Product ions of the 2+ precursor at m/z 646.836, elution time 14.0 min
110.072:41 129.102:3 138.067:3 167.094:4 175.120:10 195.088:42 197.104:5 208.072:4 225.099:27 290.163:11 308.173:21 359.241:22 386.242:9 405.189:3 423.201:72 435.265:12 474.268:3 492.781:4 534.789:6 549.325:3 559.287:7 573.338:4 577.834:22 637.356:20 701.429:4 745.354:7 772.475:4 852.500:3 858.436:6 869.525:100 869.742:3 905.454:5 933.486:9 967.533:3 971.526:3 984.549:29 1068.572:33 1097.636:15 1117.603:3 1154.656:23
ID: SHPLLADTPGER
Certainty: near certain
Modifications: none | Calculated monoisotopic mass: 1291.6521 Da | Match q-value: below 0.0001 | Residues the ladder does not order: S1-H2, A6-D7, T8-E11
Peak labels:
y1: 175.12
y5: 559.29
y7: 745.35
y8: 858.44
y9: 971.53
y10: 1068.57
y10^2: 534.79
b2: 225.10
a2: 197.10
Imm-H: 110.07
Likely interfering peptide: HGIDPAKVDAIR, 2+, precursor 646.36. Ions: b2 195.09, b3 308.17, y3 359.24, b4 423.20, y4 474.27, y5 573.34, y7 772.48, y8 869.53, b9 933.49, y9 984.55, y10 1097.64, b11 1117.60, y11 1154.66

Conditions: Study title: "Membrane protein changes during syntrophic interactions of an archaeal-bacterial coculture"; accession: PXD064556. The study covers Nitratidesulfovibrio vulgaris str. Hildenborough and Methanococcus maripaludis S2. Recorded for this sample: material: whole cells; medium: CCMA medium, anaerobic, 37 °C; time: stationary phase. The proteins were cleaved with trypsin. For these measurements the instrument was Orbitrap Exploris 480 and fragmentation was done by HCD.